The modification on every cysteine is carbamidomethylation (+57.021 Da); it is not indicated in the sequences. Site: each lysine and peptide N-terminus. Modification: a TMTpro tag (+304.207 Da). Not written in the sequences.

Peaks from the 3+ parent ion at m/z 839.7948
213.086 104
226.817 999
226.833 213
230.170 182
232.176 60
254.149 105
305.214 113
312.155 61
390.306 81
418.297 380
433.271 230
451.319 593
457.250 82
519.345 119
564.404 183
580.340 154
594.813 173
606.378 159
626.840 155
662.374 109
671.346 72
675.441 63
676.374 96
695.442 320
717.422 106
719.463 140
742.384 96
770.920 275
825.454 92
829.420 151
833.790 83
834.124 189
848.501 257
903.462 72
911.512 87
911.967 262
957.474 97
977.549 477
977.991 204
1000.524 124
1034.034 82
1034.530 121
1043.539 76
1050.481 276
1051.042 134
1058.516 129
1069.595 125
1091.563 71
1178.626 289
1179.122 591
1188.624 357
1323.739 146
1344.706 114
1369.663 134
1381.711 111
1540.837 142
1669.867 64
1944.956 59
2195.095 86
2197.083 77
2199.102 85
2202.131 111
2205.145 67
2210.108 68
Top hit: LTSIEEPVGVPSATDMIK and a sodium ion in place of a proton (+21.982 Da), position not fixed by the fragments (prob. 90%)
Protein match: Probable DNA-binding stress protein (Bd1236, Q6MNL2)
Location: 99-116
Precursor neutral mass: 2516.363 Da
What each peak is:
- y1, 451.319
- b6, 977.549
- b1, 418.297
- y8, 1188.624
- y3, 695.442
- y12 2+, 770.920
- b5, 848.501
- parent-NH3 3+, 834.124
- y2, 564.404
- y8 2+, 594.813
- b3, 606.378
- y12, 1540.837
- b4, 719.463
- b2, 519.345
- y10, 1344.706
- cleaved tag, 305.214
- PVG internal, 254.149
- parent-H2O 3+, 833.790
- a1, 390.306
- y7, 1091.563
- y13, 1669.867

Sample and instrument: Digestion was done with trypsin. Which instrument? Orbitrap Fusion Lumos.